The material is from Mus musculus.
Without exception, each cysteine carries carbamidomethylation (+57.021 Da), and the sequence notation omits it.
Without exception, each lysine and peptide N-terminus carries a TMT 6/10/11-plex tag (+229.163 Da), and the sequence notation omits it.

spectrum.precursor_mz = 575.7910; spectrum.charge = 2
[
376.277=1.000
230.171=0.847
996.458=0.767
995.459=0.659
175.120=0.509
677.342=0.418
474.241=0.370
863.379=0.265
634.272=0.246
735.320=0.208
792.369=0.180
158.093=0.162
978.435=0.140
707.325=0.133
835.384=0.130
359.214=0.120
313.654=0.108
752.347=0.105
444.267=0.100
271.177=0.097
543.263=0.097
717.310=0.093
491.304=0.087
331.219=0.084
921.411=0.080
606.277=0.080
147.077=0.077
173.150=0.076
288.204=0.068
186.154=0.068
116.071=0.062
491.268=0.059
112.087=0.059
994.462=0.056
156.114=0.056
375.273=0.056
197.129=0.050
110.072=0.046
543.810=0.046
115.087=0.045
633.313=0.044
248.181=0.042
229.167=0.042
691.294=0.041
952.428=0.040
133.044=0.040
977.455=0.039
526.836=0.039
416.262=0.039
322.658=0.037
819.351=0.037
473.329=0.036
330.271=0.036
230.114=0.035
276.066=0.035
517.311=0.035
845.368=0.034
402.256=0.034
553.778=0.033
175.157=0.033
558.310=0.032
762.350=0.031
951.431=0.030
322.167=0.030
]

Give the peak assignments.
175.120 = y1, 288.204 = y2, 416.262 = y3, 517.311 = y4, 677.342 = y5, 792.369 = y6, 359.214 = b1, 474.241 = b2, 634.272 = b3, 735.320 = b4, 863.379 = b5, 158.093 = y1-NH3, 271.177 = y2-NH3, 717.310 = b4-H2O, 845.368 = b5-H2O, 331.219 = a1, 606.277 = a3, 707.325 = a4, 835.384 = a5, 112.087 = R-NH3 immonium, 133.044 = C(cam) immonium, 230.171 = intact tag

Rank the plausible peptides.
EN(+0.98)CTQLR
Probability: 0.99
Alternative assignments: none

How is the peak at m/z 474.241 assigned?
Identity of m/z 474.241: b2 - the first 2 residues (EN), charge 1+.